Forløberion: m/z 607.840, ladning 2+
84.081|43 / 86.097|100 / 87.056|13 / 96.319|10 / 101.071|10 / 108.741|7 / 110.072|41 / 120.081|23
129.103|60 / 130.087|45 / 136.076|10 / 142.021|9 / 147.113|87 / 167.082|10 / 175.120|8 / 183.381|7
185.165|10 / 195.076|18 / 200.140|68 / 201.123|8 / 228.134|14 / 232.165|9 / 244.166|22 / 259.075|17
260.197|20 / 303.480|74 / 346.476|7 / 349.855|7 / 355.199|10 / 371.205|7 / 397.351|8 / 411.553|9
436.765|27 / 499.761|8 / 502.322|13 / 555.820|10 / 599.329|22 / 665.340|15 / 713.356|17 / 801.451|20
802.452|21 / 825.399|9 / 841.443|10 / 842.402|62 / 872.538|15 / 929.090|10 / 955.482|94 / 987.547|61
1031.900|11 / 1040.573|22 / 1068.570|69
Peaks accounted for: 147.113 y1 +K, 260.197 y2 +L, 502.322 y4 +EL, 436.765 y7 2+ +VRD, 987.547 y8 +D, 228.134 b2 +NI, 713.356 b6, 842.402 b7 +E, 955.482 b8 +L, 1068.570 b9 +L, 129.103 y1-H2O, 130.087 y1-NH3, 87.056 a1, 200.140 a2, 1040.573 a9, 599.329 prec-NH3 2+, 371.205 int. DVR, 84.081 imm K-NH3, 86.097 imm L/I
Candidates, best first:
1. NIDVRDELLK (confidence 98%)
Modified residues: none; Chemical formula: C52H91N15O18; Bond coverage: 6 of 9; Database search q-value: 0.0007; Source protein: Insulin-degrading enzyme (Ide, P22817); Observed mass: 1213.665 Da; Order taken from the database: N1-I2, V4-D6

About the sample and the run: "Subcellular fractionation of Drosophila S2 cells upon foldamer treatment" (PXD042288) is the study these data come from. Sampled organism(s): Drosophila melanogaster. Enzymatic digestion was performed using trypsin. The measurements used Q Exactive HF as the mass spectrometer and HCD for fragmentation.